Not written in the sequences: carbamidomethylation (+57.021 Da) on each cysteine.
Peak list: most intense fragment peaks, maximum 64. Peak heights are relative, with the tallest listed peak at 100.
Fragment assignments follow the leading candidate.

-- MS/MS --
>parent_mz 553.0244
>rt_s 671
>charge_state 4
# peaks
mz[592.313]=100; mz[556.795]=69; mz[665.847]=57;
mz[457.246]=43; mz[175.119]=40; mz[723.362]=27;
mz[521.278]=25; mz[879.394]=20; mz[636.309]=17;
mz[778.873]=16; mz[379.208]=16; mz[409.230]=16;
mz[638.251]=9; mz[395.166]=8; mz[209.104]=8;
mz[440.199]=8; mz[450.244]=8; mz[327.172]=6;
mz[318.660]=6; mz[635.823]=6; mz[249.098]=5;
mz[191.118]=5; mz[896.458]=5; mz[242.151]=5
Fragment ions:
175.119: y1
209.104: internal HA
242.151: b2
318.660: b6^2
379.208: b3
395.166: internal HAAD
409.230: y3
440.199: b8^2
450.244: b4
457.246: y7^2
521.278: b5
556.795: y9^2
592.313: y10^2
636.309: b6
665.847: y11^2
723.362: y12^2
778.873: y13-NH3^2
879.394: b8
896.458: y7-NH3
Candidates, best first:
  LQHAADQDFAAQPNRHPHR	secure, 99%
Modified residues: none | Molecular formula: C94H141N35O28 | Error: -0.0 ppm | Intensity explained: 94% | Bond coverage: 12 of 18

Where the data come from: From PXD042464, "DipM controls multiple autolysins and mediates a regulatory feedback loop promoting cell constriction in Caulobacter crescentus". The sample was taken from Caulobacter vibrioides. Sample conditions: strain: NA1000 derivative; material: cells; extract: anti-FLAG co-immunoprecipitation after formaldehyde crosslinking. Protein cleavage by trypsin. Instrument and fragmentation method: Q Exactive Plus, HCD.